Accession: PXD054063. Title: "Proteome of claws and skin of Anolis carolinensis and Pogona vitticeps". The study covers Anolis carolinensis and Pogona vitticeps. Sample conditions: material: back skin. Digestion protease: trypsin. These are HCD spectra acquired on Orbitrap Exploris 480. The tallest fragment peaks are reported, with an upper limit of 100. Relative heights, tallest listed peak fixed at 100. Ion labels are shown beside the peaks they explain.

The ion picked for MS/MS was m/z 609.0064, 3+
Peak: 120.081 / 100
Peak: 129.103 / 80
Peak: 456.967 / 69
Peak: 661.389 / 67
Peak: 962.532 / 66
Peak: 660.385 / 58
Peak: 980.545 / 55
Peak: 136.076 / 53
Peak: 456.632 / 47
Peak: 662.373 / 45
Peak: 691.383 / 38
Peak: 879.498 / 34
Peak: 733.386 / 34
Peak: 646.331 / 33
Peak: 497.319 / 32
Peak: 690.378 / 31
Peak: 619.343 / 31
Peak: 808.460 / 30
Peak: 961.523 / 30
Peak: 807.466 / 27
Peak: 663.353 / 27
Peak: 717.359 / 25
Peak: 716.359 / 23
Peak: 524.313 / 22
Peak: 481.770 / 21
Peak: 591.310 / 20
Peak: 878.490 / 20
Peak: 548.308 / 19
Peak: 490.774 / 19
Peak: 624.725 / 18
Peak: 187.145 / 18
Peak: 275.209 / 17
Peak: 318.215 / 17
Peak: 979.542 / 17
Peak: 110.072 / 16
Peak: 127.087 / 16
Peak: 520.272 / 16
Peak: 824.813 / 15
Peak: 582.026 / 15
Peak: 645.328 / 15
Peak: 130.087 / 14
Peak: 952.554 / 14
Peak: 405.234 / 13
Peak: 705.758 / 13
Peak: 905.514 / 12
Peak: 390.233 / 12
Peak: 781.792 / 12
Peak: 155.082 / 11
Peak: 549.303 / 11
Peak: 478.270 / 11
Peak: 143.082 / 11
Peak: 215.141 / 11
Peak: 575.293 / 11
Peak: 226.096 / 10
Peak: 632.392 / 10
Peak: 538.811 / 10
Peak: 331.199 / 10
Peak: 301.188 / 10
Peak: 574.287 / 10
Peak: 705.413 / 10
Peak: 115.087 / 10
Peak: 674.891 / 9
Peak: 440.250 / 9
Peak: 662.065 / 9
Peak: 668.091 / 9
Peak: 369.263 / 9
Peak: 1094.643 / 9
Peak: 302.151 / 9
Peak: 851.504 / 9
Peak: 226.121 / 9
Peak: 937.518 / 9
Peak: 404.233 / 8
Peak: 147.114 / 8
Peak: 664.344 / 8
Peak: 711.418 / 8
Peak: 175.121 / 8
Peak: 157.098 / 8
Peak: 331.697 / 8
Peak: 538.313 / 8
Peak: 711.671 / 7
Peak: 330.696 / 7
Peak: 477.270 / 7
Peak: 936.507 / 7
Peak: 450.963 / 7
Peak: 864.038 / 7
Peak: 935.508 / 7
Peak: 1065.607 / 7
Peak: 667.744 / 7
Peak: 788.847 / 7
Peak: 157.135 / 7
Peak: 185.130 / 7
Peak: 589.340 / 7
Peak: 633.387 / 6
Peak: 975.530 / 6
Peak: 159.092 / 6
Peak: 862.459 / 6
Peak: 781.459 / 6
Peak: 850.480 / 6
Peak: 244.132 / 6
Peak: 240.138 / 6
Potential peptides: not identified
Measured neutral mass: 1823.997 Da